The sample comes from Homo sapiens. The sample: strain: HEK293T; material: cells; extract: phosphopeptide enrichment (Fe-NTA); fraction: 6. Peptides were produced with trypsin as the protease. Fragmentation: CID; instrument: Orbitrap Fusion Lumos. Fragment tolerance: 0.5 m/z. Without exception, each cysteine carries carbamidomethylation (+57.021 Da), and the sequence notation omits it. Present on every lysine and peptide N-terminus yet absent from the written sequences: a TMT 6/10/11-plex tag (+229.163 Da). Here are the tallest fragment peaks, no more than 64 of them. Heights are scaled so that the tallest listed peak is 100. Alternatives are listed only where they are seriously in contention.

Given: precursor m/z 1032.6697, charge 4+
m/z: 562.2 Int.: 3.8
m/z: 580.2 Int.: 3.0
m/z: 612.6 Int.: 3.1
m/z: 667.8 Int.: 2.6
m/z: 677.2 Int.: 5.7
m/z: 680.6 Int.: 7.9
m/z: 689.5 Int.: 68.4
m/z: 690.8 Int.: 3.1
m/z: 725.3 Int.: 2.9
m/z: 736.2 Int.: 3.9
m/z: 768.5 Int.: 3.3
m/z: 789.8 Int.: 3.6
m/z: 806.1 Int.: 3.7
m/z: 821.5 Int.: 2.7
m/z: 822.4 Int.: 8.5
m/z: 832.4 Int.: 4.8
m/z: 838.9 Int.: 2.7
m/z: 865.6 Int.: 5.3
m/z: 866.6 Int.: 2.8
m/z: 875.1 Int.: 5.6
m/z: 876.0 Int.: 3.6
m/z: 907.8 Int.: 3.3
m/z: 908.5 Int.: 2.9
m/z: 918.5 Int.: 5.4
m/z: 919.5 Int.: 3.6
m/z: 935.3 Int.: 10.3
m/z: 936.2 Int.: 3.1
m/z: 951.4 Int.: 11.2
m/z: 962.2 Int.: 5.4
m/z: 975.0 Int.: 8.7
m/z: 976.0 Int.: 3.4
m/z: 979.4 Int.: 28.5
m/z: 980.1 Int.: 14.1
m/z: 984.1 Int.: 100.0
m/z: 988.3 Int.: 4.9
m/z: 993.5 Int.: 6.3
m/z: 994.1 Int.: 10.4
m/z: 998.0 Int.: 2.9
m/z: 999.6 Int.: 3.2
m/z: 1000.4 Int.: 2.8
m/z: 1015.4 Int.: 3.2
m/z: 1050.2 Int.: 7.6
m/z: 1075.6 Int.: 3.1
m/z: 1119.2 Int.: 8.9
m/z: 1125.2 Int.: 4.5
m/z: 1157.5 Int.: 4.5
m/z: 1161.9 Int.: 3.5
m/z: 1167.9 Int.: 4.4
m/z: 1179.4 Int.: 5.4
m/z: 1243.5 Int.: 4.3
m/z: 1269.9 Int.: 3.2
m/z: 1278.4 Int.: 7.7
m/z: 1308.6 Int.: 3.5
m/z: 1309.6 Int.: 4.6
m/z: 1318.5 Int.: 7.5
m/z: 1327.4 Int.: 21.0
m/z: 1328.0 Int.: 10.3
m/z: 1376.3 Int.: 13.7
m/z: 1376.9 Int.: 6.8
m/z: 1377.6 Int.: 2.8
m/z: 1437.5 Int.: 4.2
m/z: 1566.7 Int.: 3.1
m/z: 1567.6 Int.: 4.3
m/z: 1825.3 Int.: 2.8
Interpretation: MHNLHGTKPPPS[+79.9663]EGS[+79.9663]DEEEEEEDEEDEEER, probability 0.90
Modifications: phosphorylation on S12 and phosphorylation on S15; Chemical formula: C156[13C]8H251N41[15N]2O75P2S; Calculated monoisotopic mass: 4126.6554 Da; Error: -1.4 ppm; Share of listed intensity explained: 55%; Protein match: Glutamate-rich WD repeat-containing protein 1 (GRWD1, Q9BQ67); Residues: 108-137; Protein's organism: Homo sapiens; Precursor neutral mass: 4126.650 Da
Labelled peaks: y4 = 562.2, y5 = 677.2, b8^2 = 689.5, b4 = 725.3, y7 = 935.3, y7 isotope = 936.2, b21-H3PO4^3 = 951.4, b21^3 = 984.1, b22-H3PO4^3 = 994.1, y8 = 1050.2, b17-H3PO4^2 = 1167.9, y9 = 1179.4, y21-H3PO4^2 = 1278.4, y10 = 1308.6, y21^2 = 1327.4, y22^2 = 1376.3, b8 = 1377.6, y11 = 1437.5, y12 = 1566.7